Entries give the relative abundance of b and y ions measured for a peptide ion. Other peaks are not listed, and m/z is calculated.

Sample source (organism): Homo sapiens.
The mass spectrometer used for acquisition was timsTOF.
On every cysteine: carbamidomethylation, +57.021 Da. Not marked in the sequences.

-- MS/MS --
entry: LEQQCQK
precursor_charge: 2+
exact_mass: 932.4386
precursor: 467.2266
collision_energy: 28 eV
       MZ  Int. (%) annotation
=============================
   371.19        33        b3
   435.20       100        y3
   499.25        20        b4
   563.26        77        y4
   691.32        54        y5
   820.36        40        y6

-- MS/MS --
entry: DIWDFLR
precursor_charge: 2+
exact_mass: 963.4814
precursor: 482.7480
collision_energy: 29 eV
       MZ  Int. (%) annotation
=============================
   288.20        24        y2
   435.27        49        y3
   530.22        25        b4
   550.30        54        y4
   736.38       100        y5

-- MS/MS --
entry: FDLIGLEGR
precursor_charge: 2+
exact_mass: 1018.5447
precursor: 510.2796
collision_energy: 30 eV
       MZ  Int. (%) annotation
=============================
   263.10        42        b2
   361.18        38        y3
   376.19        44        b3
   474.27        19        y4
   531.29       100        y5
   546.29        22        b5
   644.37        65        y6
   659.38        19        b6
   757.46        44        y7
   788.42        14        b7
   872.48        23        y8

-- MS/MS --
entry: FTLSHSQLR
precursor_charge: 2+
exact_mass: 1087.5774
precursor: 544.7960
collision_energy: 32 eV
       MZ  Int. (%) annotation
=============================
   503.29        50        y4
   586.30        57        b5
   640.35        58        y5
   673.33        56        b6
   727.38        94        y6
   840.47       100        y7

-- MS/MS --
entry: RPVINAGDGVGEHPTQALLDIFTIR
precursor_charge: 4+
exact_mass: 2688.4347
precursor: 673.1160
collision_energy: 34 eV
       MZ  Int. (%) annotation
=============================
   353.23        39        b3
   389.25        79        y3
   466.31        50        b4
   518.78        23    b11^2+
   536.32        99        y4
   580.36        45        b5
   649.40       100        y5
   651.39        74        b6
   651.83        44    b13^2+
   708.42        94        b7
   764.43        71        y6
   814.91        41    b16^2+
   823.44        41        b8
   850.43        76    b17^2+
   855.96        80    y15^2+
   877.51        49        y7
   880.46        41        b9
   906.97        55    b18^2+
   979.53        32       b10
   990.60        11        y8
   991.52        49    y18^2+
  1021.03        79    b20^2+
  1165.60        23       b12
  1302.65        27       b13

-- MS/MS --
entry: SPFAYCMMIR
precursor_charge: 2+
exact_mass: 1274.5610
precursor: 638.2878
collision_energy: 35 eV
       MZ  Int. (%) annotation
=============================
   332.16        19        b3
   403.20        62        b4
   419.24        65        y3
   550.28        46        y4
   710.31        33        y5
   873.38       100        y6
   944.42        73        y7
   988.37        41        b8
  1091.48        59        y8

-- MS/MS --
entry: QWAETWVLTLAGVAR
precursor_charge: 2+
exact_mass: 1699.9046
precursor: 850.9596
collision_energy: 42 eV
       MZ  Int. (%) annotation
=============================
   315.15        37        b2
   473.28       100        y5
   515.22        68        b4
   586.37        56        y6
   616.27        64        b5
   687.41        73        y7
   800.50        64        y8
   802.35        87        b6
   899.57        35        y9
  1085.65        40       y10
  1186.69        38       y11

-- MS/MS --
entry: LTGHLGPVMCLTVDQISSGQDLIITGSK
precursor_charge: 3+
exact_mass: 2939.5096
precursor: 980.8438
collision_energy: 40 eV
       MZ  Int. (%) annotation
=============================
   392.21        27        y4
   409.22        54        b4
   505.30        18        y5
   533.76        37    b10^2+
   579.32        14        b6
   618.38        29        y6
   676.38        36        b7
   731.47        42        y7
   775.45        12        b8
   781.41        24    y15^2+
   811.91        44    b15^2+
   846.49        36        y8
   868.45       100    b16^2+
   906.49        31        b9
   911.96        44    b17^2+
   974.55        39        y9
  1031.57        12       y10
  1048.02        49    b20^2+
  1118.61        23       y11
  1162.07        38    b22^2+
  1179.60        23       b11
  1205.64        23       y12
  1275.16        41    b24^2+
  1280.65        34       b12
  1318.72        27       y13
  1379.72        34       b13

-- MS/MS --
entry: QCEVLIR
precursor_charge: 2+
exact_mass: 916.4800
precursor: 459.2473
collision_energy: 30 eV
       MZ  Int. (%) annotation
=============================
   175.12        24        y1
   288.20        36        y2
   289.10        22        b2
   401.29        34        y3
   517.21        19        b4
   629.40       100        y5
   789.43        41        y6

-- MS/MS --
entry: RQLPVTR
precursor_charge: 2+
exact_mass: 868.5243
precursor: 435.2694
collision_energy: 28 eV
       MZ  Int. (%) annotation
=============================
   285.17        25        b2
   375.24        43        y3
   398.25        17        b3
   472.29       100        y4
   495.30        30        b4
   585.37        70        y5
   594.37        55        b5
   695.42        57        b6
   713.43        70        y6

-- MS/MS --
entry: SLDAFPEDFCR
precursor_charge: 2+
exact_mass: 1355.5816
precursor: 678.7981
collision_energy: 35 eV
       MZ  Int. (%) annotation
=============================
   201.12        14        b2
   316.15        73        b3
   387.19        42        b4
   482.22        40        y3
   534.26        23        b5
   597.24        27        y4
   726.29        33        y5
   823.34       100        y6
   970.41        35        y7
  1041.45        25        y8
  1156.47        36        y9

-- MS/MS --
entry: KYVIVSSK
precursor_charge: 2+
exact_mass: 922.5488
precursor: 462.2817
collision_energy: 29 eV
       MZ  Int. (%) annotation
=============================
   234.14        38        y2
   321.18        47        y3
   391.23        69        b3
   420.25        82        y4
   504.32        55        b4
   533.33        94        y5
   603.39        37        b5
   632.40        89        y6
   690.42        48        b6
   777.45        66        b7
   795.46       100        y7

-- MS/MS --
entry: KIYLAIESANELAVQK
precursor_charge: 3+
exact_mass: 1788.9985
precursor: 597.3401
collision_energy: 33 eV
       MZ  Int. (%) annotation
=============================
   275.17        83        y2
   374.24       100        y3
   445.28        74        y4
   518.33        72        b4
   552.31        84    b10^2+
   558.36        43        y5
   589.37        46        b5
   702.45        58        b6
   801.45        83        y7
   831.50        53        b7
   872.48        72        y8
   918.53        80        b8
   959.52        87        y9

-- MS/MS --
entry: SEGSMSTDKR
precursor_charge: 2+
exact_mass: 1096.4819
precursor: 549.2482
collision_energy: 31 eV
       MZ  Int. (%) annotation
=============================
   274.10        33        b3
   303.21        50        y2
   361.14        56        b4
   418.24        36        y3
   492.18        43        b5
   519.29        39        y4
   606.32        40        y5
   737.36        30        y6
   795.28        51        b8
   824.39        58        y7
   881.41       100        y8
  1010.46        42        y9